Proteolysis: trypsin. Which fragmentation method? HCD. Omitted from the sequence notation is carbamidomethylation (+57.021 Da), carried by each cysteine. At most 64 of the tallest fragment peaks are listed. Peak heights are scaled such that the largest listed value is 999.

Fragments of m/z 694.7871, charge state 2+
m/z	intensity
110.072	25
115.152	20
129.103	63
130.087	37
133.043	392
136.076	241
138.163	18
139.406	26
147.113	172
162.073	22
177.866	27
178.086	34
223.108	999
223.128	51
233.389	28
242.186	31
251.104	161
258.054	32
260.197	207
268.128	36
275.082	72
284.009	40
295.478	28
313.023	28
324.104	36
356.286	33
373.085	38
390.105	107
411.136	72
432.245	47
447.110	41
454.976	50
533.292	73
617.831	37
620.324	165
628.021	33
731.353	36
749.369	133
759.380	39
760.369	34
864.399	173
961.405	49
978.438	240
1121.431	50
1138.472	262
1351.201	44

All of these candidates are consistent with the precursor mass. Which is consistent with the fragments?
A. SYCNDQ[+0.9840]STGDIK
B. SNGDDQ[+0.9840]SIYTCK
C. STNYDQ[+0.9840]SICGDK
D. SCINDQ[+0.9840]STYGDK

A; SYCNDQ[+0.9840]STGDIK.

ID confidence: very high
Explained peaks: 129.103 -> y1-H2O; 130.087 -> y1-NH3; 133.043 -> imm(C(cam)); 136.076 -> imm(Y); 147.113 -> y1; 223.108 -> a2; 242.186 -> y2-H2O; 251.104 -> b2; 260.197 -> y2; 275.082 -> internal-CN; 324.104 -> internal-YC; 411.136 -> b3; 432.245 -> y4; 533.292 -> y5; 620.324 -> y6; 731.353 -> y7-H2O; 749.369 -> y7; 864.399 -> y8; 961.405 -> y9-NH3; 978.438 -> y9; 1121.431 -> y10-NH3; 1138.472 -> y10